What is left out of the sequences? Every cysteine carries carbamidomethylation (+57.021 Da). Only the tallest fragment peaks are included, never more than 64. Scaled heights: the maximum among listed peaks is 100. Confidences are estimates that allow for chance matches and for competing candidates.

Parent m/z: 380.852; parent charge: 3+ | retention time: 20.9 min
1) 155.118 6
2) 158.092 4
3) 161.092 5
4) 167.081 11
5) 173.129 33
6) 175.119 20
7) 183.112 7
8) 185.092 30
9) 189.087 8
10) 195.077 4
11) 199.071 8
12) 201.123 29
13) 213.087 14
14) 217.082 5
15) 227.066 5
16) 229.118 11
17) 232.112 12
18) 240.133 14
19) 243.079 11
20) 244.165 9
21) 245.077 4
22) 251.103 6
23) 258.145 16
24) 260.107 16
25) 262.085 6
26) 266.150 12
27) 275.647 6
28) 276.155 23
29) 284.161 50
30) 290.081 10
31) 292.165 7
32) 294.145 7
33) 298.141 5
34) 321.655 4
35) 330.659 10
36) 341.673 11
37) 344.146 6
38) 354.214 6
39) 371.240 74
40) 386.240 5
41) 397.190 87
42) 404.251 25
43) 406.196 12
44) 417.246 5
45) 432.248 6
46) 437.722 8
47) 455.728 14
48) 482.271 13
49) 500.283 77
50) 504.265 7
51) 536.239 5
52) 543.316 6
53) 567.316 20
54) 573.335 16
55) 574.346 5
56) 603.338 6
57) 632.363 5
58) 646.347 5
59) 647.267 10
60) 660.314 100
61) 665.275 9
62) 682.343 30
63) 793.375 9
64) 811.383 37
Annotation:
* 276.155 = y2
* 404.251 = y3
* 567.316 = y4
* 284.161 = y4(2+)
* 682.343 = y5
* 341.673 = y5(2+)
* 811.383 = y6
* 406.196 = y6(2+)
* 455.728 = y7(2+)
* 258.145 = y2-H2O
* 386.240 = y3-H2O
* 275.647 = y4-NH3(2+)
* 793.375 = y6-H2O
* 397.190 = y6-H2O(2+)
* 213.087 = b2-H2O
* 344.146 = internal VED
* 536.239 = internal EDYK
Top hit: ETVEDYKEK
Chance of being right: 0.99
Molecular formula: C49H77N11O20
Matched intensity: 35%
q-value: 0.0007
Protein match: Uncharacterized protein aq_1072 (aq_1072, O67167)
Organism: Aquifex aeolicus

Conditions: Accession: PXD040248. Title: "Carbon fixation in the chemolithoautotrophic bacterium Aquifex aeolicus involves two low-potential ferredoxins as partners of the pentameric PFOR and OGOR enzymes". organism=Aquifex aeolicus. Recorded for this sample: strain: VF5; material: cells; medium: SME mineral medium with thiosulfate under H2/CO2; time: late exponential phase; extract: total protein extract (5% SDS), S-Trap digestion. Protein digestion was performed with trypsin. Acquisition: HCD on Q Exactive.